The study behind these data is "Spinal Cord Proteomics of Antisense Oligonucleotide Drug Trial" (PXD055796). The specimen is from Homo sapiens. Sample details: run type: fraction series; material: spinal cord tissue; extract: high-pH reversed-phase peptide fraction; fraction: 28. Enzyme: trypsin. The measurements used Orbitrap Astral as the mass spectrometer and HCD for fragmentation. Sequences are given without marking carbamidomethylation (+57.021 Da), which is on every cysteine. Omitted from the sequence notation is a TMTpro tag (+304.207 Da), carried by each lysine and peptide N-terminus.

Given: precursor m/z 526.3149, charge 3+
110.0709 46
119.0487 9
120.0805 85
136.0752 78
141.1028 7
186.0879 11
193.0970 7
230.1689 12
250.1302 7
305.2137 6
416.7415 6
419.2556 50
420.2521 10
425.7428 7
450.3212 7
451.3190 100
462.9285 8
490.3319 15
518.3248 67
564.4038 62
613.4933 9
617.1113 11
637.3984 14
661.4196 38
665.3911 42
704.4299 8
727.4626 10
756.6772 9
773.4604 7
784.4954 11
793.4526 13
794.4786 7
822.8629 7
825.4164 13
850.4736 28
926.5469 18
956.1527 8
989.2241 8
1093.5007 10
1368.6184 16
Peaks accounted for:
m/z 451.3190: y1
m/z 564.4038: y2
m/z 727.4626: y3
m/z 784.4954: y4
m/z 419.2556: b1
m/z 518.3248: b2
m/z 665.3911: b3
m/z 793.4526: b4
m/z 850.4736: b5
m/z 490.3319: a2
m/z 637.3984: a3
m/z 186.0879: int. QG
m/z 120.0805: Imm-F
m/z 136.0752: Imm-Y
m/z 305.2137: intact tag
Proposed peptide: NVFQGYLK
Confidence in the match: very high, 99%
Monoisotopic mass: 1575.9270 Da; Mass error: -2.6 ppm; Matched intensity: 67%; Protein: Long-chain-fatty-acid--CoA ligase 1 (ACSL1, P33121); Location: 514-521; Organism: Homo sapiens; Residues the ladder does not order: none